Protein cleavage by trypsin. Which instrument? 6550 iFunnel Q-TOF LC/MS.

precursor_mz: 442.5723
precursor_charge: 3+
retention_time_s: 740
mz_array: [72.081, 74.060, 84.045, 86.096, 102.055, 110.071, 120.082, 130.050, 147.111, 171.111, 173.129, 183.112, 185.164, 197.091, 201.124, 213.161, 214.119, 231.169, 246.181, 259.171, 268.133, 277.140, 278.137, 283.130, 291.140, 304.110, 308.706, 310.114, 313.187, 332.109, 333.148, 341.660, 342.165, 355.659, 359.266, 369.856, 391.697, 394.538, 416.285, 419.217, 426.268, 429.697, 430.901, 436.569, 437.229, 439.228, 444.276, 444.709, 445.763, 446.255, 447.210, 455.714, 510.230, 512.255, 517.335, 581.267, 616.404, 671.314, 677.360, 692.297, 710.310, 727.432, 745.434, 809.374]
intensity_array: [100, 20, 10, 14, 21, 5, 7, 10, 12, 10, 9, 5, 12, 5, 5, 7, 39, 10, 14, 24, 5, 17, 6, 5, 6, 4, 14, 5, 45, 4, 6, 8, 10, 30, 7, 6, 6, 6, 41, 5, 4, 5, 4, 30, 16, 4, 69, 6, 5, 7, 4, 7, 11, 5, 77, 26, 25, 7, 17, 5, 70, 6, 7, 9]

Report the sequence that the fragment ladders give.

Precursor at m/z 442.5723 and 3+, hence neutral mass 1324.695 Da.

We read the y series from the C-terminus, starting from water plus a proton (19.018):
y1 147.111: +128.093 = K
y2 246.181: +99.070 = V
y3 359.266: +113.085 = L/I
y4 416.285: +57.019 = G
y5 517.335: +101.050 = T
y6 616.404: +99.069 = V
From the last y ion to the intact peptide (MH+): 709.30 = a gap (residues unknown)

b series, read from the N-terminus, beginning at a proton (1.007):
b2 201.124: +200.117 = a gap (could be L/I + S, or T + V, in either order)
b? 510.230: +309.106 = a gap (residues unknown)
b? 581.267: +71.037 = A
b? 710.310: +129.043 = E
b? 809.374: +99.064 = V

Combined: [200.117][309.106]AEVTGLVK. These steps give only the mass of each gap. Leu and Ile weigh the same, so both are written L.

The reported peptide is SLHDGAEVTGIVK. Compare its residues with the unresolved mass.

200.117: SL, 200.116 by calculation
309.106: HDG, 309.107 by calculation
Its calculated mass is 1324.699 Da, and the precursor gives 1324.695.

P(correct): 99%
Fragment assignments: 147.111 (y1), 74.060 (y1^2), 246.181 (y2), 359.266 (y3), 416.285 (y4), 517.335 (y5), 259.171 (y5^2), 616.404 (y6), 308.706 (y6^2), 201.124 (b2), 510.230 (b5), 581.267 (b6), 291.140 (b6^2), 710.310 (b7), 355.659 (b7^2), 809.374 (b8), 455.714 (b9^2), 727.432 (y7-H2O), 183.112 (b2-H2O), 692.297 (b7-H2O), 173.129 (a2), 436.569 (precursor-H2O^3), 171.111 (GI internal), 185.164 (IV-CO internal), 213.161 (IV internal), 310.114 (HDG internal), 72.081 (immonium V), 84.045 (immonium E-H2O), 86.096 (immonium L/I), 102.055 (immonium E), 110.071 (immonium H)